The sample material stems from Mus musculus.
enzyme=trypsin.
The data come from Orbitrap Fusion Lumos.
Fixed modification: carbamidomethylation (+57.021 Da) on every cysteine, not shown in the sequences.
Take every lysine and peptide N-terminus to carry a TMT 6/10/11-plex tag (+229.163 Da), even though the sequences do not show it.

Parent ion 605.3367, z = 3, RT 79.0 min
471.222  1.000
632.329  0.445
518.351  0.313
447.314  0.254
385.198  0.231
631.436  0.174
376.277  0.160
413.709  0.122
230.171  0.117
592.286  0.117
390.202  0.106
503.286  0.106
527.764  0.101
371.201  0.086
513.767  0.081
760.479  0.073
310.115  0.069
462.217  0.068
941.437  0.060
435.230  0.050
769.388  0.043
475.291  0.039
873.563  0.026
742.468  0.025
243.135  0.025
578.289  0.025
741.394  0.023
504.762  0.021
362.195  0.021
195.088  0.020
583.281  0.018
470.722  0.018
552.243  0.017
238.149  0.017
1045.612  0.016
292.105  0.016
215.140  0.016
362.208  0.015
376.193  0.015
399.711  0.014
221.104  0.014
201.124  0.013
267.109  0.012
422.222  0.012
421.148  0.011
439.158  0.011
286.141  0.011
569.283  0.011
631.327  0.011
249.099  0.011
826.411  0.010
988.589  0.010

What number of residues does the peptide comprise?
12 amino acid residues.

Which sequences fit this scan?
CIEHGDLELAAK
Conf.: 99%
Other candidates: none

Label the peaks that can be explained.
internal-HG (195.088), internal-IE-28 (215.140), cleaved tag (230.171), internal-IE (243.135), internal-EH-18 (249.099), internal-EH (267.109), internal-GDL (286.141), internal-HGD (310.115), a1 (362.208), b4-18^2+ (376.193), y1 (376.277), b4^2+ (385.198), b1 (390.202), b5^2+ (413.709), internal-EHGD (439.158), y2 (447.314), b6-18^2+ (462.217), b6^2+ (471.222), a2 (475.291), b2 (503.286), y3 (518.351), b7^2+ (527.764), b8-18^2+ (583.281), b8^2+ (592.286), y4 (631.436), b3 (632.329), a4 (741.394), y5-18 (742.468), y5 (760.479), b4 (769.388), b5 (826.411), y6 (873.563), b6 (941.437), y7 (988.589), y8 (1045.612)

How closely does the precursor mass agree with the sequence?
m/z (calc) = 605.3343; error = +4.0 ppm.

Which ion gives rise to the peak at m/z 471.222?
m/z 471.222 is due to b6^2+, that is, the first 6 residues (CIEHGD), charge 2+.

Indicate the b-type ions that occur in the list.
b1, b2, b3, b4, b5, b6, b7 and b8.